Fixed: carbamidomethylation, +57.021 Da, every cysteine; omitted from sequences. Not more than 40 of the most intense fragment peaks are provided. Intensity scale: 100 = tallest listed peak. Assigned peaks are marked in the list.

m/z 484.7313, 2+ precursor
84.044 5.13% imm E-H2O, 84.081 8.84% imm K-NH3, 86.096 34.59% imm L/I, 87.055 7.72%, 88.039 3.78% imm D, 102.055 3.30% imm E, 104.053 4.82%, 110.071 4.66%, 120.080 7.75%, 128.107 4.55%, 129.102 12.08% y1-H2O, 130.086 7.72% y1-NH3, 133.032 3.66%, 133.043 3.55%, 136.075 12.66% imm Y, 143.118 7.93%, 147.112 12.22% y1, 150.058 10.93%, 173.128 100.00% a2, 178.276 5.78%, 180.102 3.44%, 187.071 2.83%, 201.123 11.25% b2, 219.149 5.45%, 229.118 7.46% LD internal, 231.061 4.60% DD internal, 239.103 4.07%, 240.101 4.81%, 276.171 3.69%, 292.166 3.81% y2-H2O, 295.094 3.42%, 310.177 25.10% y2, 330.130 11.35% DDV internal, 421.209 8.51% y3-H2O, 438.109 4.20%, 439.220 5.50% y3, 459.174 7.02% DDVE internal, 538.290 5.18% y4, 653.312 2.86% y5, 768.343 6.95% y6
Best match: SLDDVEYK (0.99)
Modifications: none
Calculated mass: 967.4498 Da
Precursor error: -1.9 ppm
Share of listed intensity explained: 76%
Bond coverage: 6 of 7
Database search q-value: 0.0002
Protein match: Laminin subunit alpha-2 (LAMA2, P24043)
Position in protein: 157-164
Species: Homo sapiens
Observed mass: 967.448 Da
Stretches of unproven order: S1-L2

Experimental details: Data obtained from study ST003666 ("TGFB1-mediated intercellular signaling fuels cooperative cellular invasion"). In terms of species, the sample is from Homo sapiens. Recorded for this sample: material: conditioned medium; strain: follower subpopulation. Enzyme: trypsin. The peptide ions were fragmented by HCD; the mass spectrometer was Thermo Orbitrap Fusion Lumos Tribrid.